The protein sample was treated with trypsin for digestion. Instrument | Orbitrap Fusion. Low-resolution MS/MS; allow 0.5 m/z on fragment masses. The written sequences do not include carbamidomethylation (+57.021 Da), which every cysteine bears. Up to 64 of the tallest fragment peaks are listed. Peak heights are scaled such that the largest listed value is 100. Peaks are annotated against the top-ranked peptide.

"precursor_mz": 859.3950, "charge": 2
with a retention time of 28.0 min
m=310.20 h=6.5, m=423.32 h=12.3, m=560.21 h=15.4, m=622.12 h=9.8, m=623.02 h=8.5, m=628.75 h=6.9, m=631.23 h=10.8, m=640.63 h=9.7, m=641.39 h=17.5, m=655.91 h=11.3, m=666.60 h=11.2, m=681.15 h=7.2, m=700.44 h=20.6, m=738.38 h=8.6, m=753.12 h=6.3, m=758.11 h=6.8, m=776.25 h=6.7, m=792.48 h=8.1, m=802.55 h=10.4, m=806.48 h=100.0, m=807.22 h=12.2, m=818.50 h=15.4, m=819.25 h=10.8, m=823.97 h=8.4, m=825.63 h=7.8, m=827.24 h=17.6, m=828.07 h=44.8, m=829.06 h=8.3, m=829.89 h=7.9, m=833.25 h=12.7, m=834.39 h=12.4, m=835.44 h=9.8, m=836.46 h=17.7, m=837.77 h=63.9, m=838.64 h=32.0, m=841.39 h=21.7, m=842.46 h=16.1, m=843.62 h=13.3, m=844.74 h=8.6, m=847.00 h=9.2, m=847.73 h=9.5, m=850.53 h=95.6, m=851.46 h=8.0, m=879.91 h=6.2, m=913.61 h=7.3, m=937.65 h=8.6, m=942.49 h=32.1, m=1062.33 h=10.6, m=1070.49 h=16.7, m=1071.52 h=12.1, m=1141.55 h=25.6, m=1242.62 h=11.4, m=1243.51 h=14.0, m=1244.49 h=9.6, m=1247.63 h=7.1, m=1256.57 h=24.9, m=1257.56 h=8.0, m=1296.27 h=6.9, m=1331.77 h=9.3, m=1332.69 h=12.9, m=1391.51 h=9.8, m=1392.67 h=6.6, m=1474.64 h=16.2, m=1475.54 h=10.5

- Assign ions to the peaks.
  m/z 310.20: y(2)
m/z 423.32: y(3)
m/z 700.44: y(5)
m/z 942.49: y(7)
m/z 1070.49: y(8)
m/z 1141.55: y(9)
m/z 1256.57: y(10)
m/z 628.75: y(10)^2+
m/z 1474.64: y(12)
m/z 776.25: b(7)
m/z 560.21: b(5)-17
m/z 631.23: b(6)-17
m/z 1391.51: b(12)-17
m/z 850.53: p-18^2+
m/z 1071.52: y(8) M+1
m/z 1257.56: y(10) M+1
m/z 1392.67: b(12)-17 M+1
m/z 1475.54: y(12) M+1

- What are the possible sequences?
  QDFADAQNQYNIYK
Confidence: secure

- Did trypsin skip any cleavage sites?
  The peptide contains none.

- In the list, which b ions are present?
  b7.

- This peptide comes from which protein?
  Uncharacterized protein (PTZ04_13840, A0ABT5UTR7), residues 156 to 169; number of other genes with the same peptide: 2.

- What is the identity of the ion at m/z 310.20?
  Ion y(2) is the peak at m/z 310.20: the last 2 residues (YK), charge 1+.